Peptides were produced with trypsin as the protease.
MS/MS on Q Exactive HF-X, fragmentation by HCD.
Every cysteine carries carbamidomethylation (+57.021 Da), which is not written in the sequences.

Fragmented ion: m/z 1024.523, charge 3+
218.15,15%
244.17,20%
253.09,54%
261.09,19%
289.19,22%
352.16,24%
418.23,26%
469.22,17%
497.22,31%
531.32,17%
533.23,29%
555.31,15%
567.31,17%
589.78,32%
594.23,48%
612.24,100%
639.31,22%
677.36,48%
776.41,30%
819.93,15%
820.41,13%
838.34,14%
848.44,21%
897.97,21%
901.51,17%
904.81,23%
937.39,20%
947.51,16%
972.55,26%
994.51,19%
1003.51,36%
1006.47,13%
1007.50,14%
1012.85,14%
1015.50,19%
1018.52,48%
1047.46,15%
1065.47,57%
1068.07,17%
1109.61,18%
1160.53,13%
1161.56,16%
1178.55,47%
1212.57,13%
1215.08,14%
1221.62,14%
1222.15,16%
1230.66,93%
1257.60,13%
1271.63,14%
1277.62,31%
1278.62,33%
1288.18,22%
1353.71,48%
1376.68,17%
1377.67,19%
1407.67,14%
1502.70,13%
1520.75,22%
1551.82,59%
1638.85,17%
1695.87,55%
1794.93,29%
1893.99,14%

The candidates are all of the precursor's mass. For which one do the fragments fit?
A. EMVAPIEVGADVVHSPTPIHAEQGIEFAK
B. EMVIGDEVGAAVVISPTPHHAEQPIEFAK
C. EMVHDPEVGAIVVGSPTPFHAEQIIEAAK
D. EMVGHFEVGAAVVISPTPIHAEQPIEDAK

Pick C, EMVHDPEVGAIVVGSPTPFHAEQIIEAAK. Counting the matched b and y ions gives 2 for A, 3 for B, 37 for C and 2 for D.

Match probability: 0.99
Assigned peaks: 612.24: b5 | 1230.66: y24++ | 1551.82: y14 | 1065.47: b10 | 1695.87: y16 | 253.09: int HD | 1353.71: y12 | 594.23: b5-H2O | 677.36: y12++ | 1018.52: p-H2O+++ | 1178.55: b11 | 1278.62: b12 isotope | 589.78: b11++ | 497.22: b4 | 1277.62: b12 | 776.41: y14++ | 533.23: b10++ | 1794.93: y17 | 418.23: y4 | 972.55: y9 | 352.16: int VHD | 904.81: y26+++ | 1288.18: y25++ | 639.31: b12++ | 289.19: y3 | 1520.75: b15 | 848.44: y16++ | 897.97: y17++ | 937.39: b8 | 261.09: b2 | 1377.67: b13 isotope | 1109.61: y10 | 469.22: b8++ | 531.32: y5 | 1638.85: y15 | 567.31: int PEVGAI | 901.51: y8 | 1068.07: y21++ | 1376.68: b13 | 1222.15: y24-NH3++ | 947.51: y18++ | 555.31: y10++ | 218.15: y2 | 1047.46: b10-H2O | 819.93: y15++ | 1893.99: y18 | 838.34: b7 | 1160.53: b11-H2O